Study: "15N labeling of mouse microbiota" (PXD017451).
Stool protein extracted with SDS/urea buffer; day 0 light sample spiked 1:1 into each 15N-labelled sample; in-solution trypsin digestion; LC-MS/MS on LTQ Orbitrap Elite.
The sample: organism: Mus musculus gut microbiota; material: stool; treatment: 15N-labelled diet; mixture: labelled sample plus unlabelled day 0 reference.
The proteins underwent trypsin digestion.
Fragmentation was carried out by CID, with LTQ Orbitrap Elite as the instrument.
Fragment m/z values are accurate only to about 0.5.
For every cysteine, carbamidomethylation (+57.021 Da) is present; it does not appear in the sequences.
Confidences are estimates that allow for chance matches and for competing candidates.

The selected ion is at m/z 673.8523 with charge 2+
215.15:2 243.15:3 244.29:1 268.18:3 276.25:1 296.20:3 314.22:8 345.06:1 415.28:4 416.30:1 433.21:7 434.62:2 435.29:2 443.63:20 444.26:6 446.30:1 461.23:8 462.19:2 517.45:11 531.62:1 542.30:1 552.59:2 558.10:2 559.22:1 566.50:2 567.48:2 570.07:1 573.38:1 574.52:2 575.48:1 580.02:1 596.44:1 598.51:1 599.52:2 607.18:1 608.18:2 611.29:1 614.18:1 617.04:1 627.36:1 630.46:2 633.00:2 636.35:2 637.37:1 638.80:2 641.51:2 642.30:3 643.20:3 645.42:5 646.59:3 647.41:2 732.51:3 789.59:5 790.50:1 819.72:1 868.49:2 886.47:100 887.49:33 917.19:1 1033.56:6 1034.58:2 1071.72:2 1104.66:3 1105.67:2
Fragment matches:
215.15 a2
243.15 b2
296.20 b3-H2O
314.22 b3
433.21 a4
443.63 y9++
461.23 b4
462.19 b4 13C
517.45 y10++
645.42 y6
732.51 y7
789.59 y8
790.50 y8 13C
868.49 y9-H2O
886.47 y9
887.49 y9 13C
1033.56 y10
1034.58 y10 13C
1104.66 y11
1105.67 y11 13C
Possible sequences:
1. ELAFPGSAQAVEK, probability 99%
Modifications: none
Elemental formula: C60H95N15O20
Cleavages seen: 6 of 12
Measured neutral mass: 1345.690 Da
Order not fixed by the main ion series: E1-L2, A8-K13